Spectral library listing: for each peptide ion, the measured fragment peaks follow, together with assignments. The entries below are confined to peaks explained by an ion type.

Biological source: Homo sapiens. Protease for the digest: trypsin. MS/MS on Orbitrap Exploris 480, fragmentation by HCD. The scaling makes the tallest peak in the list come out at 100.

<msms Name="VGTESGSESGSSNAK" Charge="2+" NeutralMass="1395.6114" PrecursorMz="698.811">
<peak_mz>129.102 130.086 131.081 141.065 147.112 157.097 159.075 199.071 203.102 213.086 217.081 218.148 230.149 231.096 240.132 258.143 270.108 288.118 300.118 315.165 318.128 332.192 359.190 369.176 375.150 387.186 402.198 419.221 456.208 496.717 506.253 563.274 611.763 612.254 640.273 650.307 689.806 779.348 866.378 905.390 923.401 992.423 993.414 1010.433 1139.473 1240.519 1279.523 1297.552</peak_mz>
<intensity>11 5 4 7 10 22 13 8 14 11 7 9 4 19 18 21 11 5 5 5 4 11 5 19 4 5 4 17 7 4 8 25 12 6 12 44 7 24 30 7 69 12 7 100 24 5 5 18</intensity>
<ann>"a2" "y1-NH3" "GT-CO internal" "GT-H2O internal" "y1" "b2" "GT internal" "ES-H2O internal" "TE-CO internal" "TE-H2O internal" "ES internal" "y2" "a3" "TE internal" "b3-H2O" "b3" "GTE-H2O internal" "GTE internal" "TES-H2O internal" "y3-NH3" "TES internal" "y3" "a4" "b4-H2O" "GTES internal" "b4" "y4-NH3" "y4" "b5-H2O" "y11-H2O^2" "y5" "y6" "y13-H2O^2" "y13-NH3^2" "y14-H2O^2" "y7" "precursor-H2O^2" "y8" "y9" "y10-H2O" "y10" "y11-H2O" "y11-NH3" "y11" "y12" "y13" "y14-H2O" "y14"</ann>
</msms>
Conf.: 99%

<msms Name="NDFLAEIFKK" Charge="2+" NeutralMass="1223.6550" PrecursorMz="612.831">
<peak_mz>120.080 129.101 130.086 147.112 173.091 185.127 201.085 202.081 212.065 213.049 230.076 233.164 235.106 243.133 257.196 261.158 263.101 275.206 276.169 314.169 349.149 359.132 360.117 377.143 422.274 427.252 461.237 535.356 664.400 735.436 848.518 995.585 1110.615</peak_mz>
<intensity>100 58 15 25 5 6 11 35 5 7 88 17 13 5 5 8 8 26 32 34 4 6 12 70 26 7 18 18 21 81 57 31 6</intensity>
<ann>"Imm-F" "y1-H2O" "y1-NH3" "y1" "AE-CO internal" "LA internal" "AE internal" "a2" "b2-H2O" "b2-NH3" "b2" "FL-CO internal" "DF-CO internal" "EI internal" "y2-H2O" "FL internal" "DF internal" "y2" "FK internal" "LAE internal" "a3" "b3-H2O" "b3-NH3" "b3" "y3" "LAEI internal" "FLAE internal" "y4" "y5" "y6" "y7" "y8" "y9"</ann>
</msms>
Conf.: 99%

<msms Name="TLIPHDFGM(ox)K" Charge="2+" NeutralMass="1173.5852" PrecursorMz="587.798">
<peak_mz>110.071 120.080 129.102 130.086 147.112 187.143 207.123 215.138 235.118 253.093 287.170 294.147 328.222 343.665 350.144 351.169 375.663 392.191 415.186 424.189 434.237 448.733 480.730 497.210 498.234 549.264 554.233 613.261 686.321 701.268 732.311 750.320 783.374 829.363 847.372 896.456 960.456</peak_mz>
<intensity>4 2 8 3 4 91 3 100 12 3 1 1 3 5 7 3 16 17 2 35 10 2 3 5 10 13 5 14 10 5 2 13 59 6 54 6 5</intensity>
<ann>"Imm-H" "Imm-F" "y1-H2O" "y1-NH3" "y1" "a2" "PH-CO internal" "b2" "PH internal" "HD internal" "y3-CH4SO" "y2" "b3" "y6-CH4SO^2" "PHD internal" "y3" "y6^2" "y7-CH4SO^2" "y7-H2O^2" "y7^2" "y4-CH4SO" "y8-CH4SO^2" "y8^2" "PHDF internal" "y4" "y5-CH4SO" "PHDFG internal" "y5" "y6-CH4SO" "PHDFGM(ox) internal" "y6-H2O" "y6" "y7-CH4SO" "y7-H2O" "y7" "y8-CH4SO" "y8"</ann>
</msms>
Conf.: 99%

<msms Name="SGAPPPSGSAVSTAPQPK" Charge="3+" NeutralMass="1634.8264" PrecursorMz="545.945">
<peak_mz>117.066 129.101 145.060 147.112 216.097 226.118 226.154 244.164 313.151 410.204 469.275 540.314 566.288 576.274 594.285 641.360 662.342 662.847 728.389 809.373 827.458</peak_mz>
<intensity>17 34 76 21 41 51 18 100 15 13 93 30 19 30 62 35 16 16 100 18 20</intensity>
<ann>"a2" "y1-H2O" "b2" "y1" "b3" "GAP internal" "y2-H2O" "y2" "b4" "b5" "y4" "y5" "a7" "b7-H2O" "b7" "y6" "y14^2" "y14^2 M+1" "y7" "b10" "y8"</ann>
</msms>
Conf.: 99%

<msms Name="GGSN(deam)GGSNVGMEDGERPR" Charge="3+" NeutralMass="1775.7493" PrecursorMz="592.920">
<peak_mz>115.050 127.049 145.060 173.055 174.086 175.071 175.118 184.071 185.055 202.081 203.065 242.076 260.085 272.170 299.097 307.670 317.107 356.118 365.185 413.137 428.270 429.705 495.228 523.735 573.268 597.308 614.334 621.779 630.289 664.803 665.295 673.805 693.809 702.316 712.337 721.823 722.319 729.364 730.827 779.334 779.831 788.340 822.849 823.352 831.853 841.371 972.413 1028.450 1029.436 1046.464</peak_mz>
<intensity>20 4 6 3 7 6 6 12 5 18 10 10 4 11 14 28 7 4 5 3 7 4 6 63 28 5 26 4 23 3 4 28 3 40 5 6 8 4 100 5 8 35 3 4 8 6 3 3 15 6</intensity>
<ann>"b2" "GS-H2O internal" "GS internal" "N(deam)G internal" "a3" "SN(deam)-CO internal" "y1" "b3-H2O" "SN(deam)-H2O internal" "b3" "SN(deam) internal" "GSN(deam)-H2O internal" "GSN(deam) internal" "y2" "b4-H2O" "y5^2" "b4" "b5-H2O" "y6^2" "b6-H2O" "y3" "y7^2" "y8^2" "y9^2" "y10^2" "y5-NH3" "y5" "y11-NH3^2" "y11^2" "y12-H2O^2" "y12-NH3^2" "y12^2" "y13-NH3^2" "y13^2" "y6-NH3" "y14-H2O^2" "y14-NH3^2" "y6" "y14^2" "y15-H2O^2" "y15-NH3^2" "y15^2" "y16-H2O^2" "y16-H2O^2 M+1" "y16^2" "y7-NH3" "y8-NH3" "y9-H2O" "y9-NH3" "y9"</ann>
</msms>
Conf.: 99%